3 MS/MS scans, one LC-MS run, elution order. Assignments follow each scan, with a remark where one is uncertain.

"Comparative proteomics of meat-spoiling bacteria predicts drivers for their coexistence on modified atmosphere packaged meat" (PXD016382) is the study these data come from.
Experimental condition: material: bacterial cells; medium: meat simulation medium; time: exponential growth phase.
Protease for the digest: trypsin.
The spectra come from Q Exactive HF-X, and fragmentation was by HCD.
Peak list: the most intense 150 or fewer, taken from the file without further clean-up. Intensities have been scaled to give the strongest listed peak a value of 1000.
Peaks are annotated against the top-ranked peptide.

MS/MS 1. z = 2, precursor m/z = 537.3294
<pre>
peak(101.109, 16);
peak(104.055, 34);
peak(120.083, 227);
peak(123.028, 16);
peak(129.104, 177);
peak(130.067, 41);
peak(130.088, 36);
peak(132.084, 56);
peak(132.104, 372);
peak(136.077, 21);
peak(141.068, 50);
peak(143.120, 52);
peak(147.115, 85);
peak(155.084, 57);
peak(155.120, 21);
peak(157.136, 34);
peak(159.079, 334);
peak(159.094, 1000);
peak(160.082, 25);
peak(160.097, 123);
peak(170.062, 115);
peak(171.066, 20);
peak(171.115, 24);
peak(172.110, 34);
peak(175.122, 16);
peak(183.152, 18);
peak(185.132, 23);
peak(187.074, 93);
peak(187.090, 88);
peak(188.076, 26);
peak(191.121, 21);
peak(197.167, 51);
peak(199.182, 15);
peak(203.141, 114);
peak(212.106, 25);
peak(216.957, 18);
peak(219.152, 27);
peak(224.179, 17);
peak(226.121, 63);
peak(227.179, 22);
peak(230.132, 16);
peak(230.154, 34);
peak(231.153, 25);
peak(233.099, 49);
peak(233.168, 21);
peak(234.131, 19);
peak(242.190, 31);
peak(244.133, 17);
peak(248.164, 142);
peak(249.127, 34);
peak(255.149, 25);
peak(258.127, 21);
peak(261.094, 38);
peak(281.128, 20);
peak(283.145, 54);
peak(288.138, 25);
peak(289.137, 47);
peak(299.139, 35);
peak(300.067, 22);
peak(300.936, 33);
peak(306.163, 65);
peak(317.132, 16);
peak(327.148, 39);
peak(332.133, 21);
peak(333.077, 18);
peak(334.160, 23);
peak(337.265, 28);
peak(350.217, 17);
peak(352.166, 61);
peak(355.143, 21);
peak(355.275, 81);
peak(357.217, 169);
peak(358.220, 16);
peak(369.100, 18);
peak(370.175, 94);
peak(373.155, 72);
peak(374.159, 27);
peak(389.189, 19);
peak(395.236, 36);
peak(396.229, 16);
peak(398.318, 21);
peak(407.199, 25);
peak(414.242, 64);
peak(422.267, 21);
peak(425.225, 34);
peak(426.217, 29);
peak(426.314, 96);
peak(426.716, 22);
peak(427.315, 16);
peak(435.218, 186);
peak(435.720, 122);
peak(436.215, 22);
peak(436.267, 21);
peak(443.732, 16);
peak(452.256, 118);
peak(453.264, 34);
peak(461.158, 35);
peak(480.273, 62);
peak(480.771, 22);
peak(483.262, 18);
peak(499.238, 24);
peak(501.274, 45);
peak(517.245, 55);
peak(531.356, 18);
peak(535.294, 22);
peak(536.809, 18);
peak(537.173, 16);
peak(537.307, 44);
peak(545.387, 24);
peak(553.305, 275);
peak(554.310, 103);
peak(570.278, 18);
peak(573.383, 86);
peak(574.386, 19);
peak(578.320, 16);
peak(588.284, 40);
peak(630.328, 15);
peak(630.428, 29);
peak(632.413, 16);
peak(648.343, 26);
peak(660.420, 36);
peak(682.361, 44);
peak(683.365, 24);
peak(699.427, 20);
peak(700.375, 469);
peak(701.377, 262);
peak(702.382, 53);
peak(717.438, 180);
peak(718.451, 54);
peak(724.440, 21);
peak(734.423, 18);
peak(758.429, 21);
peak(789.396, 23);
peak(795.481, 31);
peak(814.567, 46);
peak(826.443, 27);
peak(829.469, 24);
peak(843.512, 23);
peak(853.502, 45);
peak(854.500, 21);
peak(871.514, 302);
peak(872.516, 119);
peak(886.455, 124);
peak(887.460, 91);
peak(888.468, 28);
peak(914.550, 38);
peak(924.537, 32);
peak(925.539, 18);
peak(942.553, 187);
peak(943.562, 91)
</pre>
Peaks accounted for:
mz,ion
132.10,y1 +L
203.14,y2 +A
357.22,y4 +PG
414.24,y5 +G
501.27,y6 +S
648.34,y7 +F
242.19,b2 +KL
355.28,b3 +L
426.31,b4 +A
573.38,b5 +F
660.42,b6 +S
717.44,b7 +G
871.51,b9 +PG
942.55,b10 +A
185.13,y2-H2O
483.26,y6-H2O
630.33,y7-H2O
224.18,b2-H2O
337.27,b3-H2O
699.43,b7-H2O
350.22,b7-H2O²⁺
853.50,b9-H2O
924.54,b10-H2O
101.11,a1
398.32,a4
545.39,a5
212.11,internal-GPG
226.12,internal-PGA
283.15,internal-GPGA
299.14,internal-SGPG
389.19,internal-FSGP
120.08,imm(F)
358.22,y4 iso1
427.32,b4 iso1
574.39,b5 iso1
854.50,b9-H2O iso1
872.52,b9 iso1
925.54,b10-H2O iso1
943.56,b10 iso1
ID: KLLAFSGPGAL
Confidence: 0.99
Formula: C51H84N12O13
Precursor neutral mass: 1072.644 Da
Specificity: one end was not made by the enzyme

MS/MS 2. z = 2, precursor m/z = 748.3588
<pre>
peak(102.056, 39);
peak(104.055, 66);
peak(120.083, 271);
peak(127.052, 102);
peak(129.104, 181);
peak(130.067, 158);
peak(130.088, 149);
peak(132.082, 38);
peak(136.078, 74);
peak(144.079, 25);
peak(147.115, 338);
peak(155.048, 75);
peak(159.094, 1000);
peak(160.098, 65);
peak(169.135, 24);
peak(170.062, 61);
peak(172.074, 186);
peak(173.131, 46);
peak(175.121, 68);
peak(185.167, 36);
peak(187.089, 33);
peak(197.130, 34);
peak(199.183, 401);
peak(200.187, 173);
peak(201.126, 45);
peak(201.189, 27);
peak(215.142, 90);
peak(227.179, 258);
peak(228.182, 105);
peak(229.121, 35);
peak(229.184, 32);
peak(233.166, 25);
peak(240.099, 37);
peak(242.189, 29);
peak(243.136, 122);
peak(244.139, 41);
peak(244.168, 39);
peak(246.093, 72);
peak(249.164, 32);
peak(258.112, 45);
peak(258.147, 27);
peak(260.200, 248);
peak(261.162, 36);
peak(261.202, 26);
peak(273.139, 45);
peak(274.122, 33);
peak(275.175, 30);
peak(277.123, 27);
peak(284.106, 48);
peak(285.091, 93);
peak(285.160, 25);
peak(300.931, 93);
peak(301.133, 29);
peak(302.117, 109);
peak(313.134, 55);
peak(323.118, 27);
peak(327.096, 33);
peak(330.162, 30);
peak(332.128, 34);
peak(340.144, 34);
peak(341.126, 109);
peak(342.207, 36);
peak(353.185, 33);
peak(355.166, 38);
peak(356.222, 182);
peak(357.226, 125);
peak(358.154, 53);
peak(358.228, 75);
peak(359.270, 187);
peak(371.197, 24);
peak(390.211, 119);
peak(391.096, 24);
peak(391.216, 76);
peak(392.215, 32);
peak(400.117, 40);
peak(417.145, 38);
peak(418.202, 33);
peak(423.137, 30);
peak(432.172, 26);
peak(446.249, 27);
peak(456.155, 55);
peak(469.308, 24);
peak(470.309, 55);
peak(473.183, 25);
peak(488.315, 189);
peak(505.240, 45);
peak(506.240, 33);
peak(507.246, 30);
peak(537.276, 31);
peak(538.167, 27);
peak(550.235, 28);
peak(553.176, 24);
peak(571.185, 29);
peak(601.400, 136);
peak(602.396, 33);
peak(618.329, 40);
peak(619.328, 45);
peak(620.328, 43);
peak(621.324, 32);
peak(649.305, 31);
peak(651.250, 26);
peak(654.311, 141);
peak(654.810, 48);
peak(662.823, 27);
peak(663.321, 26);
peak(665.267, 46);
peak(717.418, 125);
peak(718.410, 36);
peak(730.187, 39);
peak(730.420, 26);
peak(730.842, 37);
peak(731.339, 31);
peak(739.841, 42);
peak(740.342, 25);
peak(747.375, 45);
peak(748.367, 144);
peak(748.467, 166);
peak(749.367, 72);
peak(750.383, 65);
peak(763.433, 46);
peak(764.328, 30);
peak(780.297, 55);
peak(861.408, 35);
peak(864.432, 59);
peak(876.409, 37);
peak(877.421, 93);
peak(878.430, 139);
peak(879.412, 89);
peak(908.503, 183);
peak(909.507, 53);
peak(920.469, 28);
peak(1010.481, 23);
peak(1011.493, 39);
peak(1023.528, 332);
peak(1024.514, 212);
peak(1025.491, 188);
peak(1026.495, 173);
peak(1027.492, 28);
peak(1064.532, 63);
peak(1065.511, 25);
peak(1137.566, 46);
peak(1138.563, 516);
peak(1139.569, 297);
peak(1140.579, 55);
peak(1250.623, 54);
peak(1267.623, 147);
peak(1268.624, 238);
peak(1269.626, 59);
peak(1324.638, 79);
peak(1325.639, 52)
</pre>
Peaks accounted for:
mz,ion
147.12,y1 +K
275.18,y2 +Q
537.28,y4 +FN(deam)
750.38,y6 +NV
1064.53,y8 +WQ
1250.62,y9 +W
246.09,b2 +MN
432.17,b3 +W
129.10,y1-H2O
130.09,y1-NH3
258.15,y2-NH3
739.84,precursor-NH3²⁺
104.06,imm(M)
120.08,imm(F)
159.09,imm(W)
160.10,imm(W) iso1
740.34,precursor-NH3²⁺ iso1
ID: MNWWQNVFN(deam)QK
Confidence: 0.70
Precursor neutral mass: 1494.703 Da

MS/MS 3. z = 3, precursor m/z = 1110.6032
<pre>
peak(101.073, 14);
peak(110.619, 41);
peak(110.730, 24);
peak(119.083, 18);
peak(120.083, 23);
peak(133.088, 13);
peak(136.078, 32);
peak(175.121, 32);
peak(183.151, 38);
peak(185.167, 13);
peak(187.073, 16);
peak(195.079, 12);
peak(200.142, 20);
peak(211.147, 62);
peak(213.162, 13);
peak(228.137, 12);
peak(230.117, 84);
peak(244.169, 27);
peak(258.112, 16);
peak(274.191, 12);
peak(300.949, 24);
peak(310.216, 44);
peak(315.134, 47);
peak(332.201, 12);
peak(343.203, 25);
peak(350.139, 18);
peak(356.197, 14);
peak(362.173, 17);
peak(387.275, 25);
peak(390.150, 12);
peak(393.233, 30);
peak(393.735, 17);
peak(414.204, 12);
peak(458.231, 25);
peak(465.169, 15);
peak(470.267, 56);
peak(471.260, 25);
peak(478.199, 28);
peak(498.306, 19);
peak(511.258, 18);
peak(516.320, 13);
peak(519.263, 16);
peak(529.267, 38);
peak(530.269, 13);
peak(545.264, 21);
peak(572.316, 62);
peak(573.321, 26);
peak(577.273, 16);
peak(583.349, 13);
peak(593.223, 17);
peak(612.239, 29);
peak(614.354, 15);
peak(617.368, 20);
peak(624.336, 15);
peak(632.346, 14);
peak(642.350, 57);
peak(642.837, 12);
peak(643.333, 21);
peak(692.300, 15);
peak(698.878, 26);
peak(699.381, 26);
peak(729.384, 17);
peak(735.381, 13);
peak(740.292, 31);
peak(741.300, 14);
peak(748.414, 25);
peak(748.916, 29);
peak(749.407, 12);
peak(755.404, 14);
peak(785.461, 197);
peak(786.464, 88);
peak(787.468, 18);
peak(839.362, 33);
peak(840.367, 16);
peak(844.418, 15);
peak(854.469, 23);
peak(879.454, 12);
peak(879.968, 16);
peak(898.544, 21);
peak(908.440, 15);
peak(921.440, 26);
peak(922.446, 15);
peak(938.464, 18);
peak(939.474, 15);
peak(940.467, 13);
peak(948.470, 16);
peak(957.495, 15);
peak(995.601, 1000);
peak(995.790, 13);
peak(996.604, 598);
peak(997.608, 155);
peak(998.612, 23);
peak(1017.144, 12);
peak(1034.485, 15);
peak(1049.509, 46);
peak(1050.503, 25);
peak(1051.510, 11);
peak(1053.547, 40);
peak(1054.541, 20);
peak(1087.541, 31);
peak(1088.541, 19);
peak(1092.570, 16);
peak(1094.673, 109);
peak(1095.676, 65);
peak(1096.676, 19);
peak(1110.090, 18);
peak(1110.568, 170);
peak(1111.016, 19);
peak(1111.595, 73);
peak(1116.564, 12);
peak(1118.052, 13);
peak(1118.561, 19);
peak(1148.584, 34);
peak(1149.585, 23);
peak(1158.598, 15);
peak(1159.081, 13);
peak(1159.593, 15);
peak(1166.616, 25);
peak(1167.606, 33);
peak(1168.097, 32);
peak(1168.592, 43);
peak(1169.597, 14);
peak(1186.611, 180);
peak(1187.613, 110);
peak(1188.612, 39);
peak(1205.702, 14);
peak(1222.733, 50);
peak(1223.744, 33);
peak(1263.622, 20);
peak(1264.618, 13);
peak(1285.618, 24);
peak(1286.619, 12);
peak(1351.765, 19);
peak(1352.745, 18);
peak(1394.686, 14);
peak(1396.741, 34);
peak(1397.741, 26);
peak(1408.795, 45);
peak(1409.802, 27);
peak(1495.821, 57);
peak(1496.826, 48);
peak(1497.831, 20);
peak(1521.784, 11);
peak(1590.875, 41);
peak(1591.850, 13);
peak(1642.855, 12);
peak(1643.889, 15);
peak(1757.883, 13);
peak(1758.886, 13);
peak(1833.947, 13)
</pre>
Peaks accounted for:
mz,ion
175.12,y1 +R
274.19,y2 +V
387.28,y3 +I
516.32,y4 +E
617.37,y5 +T
785.46,y7 +PA
393.23,y7²⁺
898.54,y8 +L
995.60,y9 +P
498.31,y9²⁺
1094.67,y10 +V
1222.73,y11 +Q
1351.77,y12 +E
1408.80,y13 +G
1833.95,y16 +FDY
230.12,b2 +TQ
343.20,b3 +L
458.23,b4 +D
529.27,b5 +A
642.35,b6 +I
729.38,b7 +S
844.42,b8 +D
1087.54,b10 +KD
1186.61,b11 +V
1396.74,b13 +PL
698.88,b13²⁺
1495.82,b14 +V
748.41,b14²⁺
879.45,b16²⁺ +FD
1167.61,b21²⁺
1205.70,y11-NH3
511.26,b5-H2O
624.34,b6-H2O
1158.60,b21-H2O²⁺
1159.08,b21-NH3²⁺
614.35,a6
183.15,internal-PL-CO
185.17,internal-LV-CO
187.07,internal-DA
200.14,internal-QV-CO
211.15,internal-PL
213.16,internal-LV
228.14,internal-QV
258.11,internal-EQ
310.22,internal-VPL
315.13,internal-GEQ
350.14,internal-YGE
362.17,internal-VFD
414.20,internal-GEQV
465.17,internal-DYGE
478.20,internal-YGEQ
572.32,internal-PLVFD
735.38,internal-PLVFDY
101.07,imm(Q)
120.08,imm(F)
136.08,imm(Y)
393.74,y7²⁺ iso1
530.27,b5 iso1
573.32,internal-PLVFD iso1
699.38,b13²⁺ iso1
748.92,b14²⁺ iso1
786.46,y7 iso1
787.47,y7 iso2
996.60,y9 iso1
997.61,y9 iso2
998.61,y9 iso3
1088.54,b10 iso1
1095.68,y10 iso1
1096.68,y10 iso2
1159.59,b21-NH3²⁺ iso1
1168.10,b21²⁺ iso1
1168.59,b21²⁺ iso2
1187.61,b11 iso1
1188.61,b11 iso2
1223.74,y11 iso1
1397.74,b13 iso1
1409.80,y13 iso1
1496.83,b14 iso1
1497.83,b14 iso2
ID: TQLDAISDKDVPLVFDYGEQVPLPATEIVR isolated at M+1
Confidence: 0.99
Formula: C150H238N36O49
Precursor neutral mass: 3328.788 Da (M+1 peak)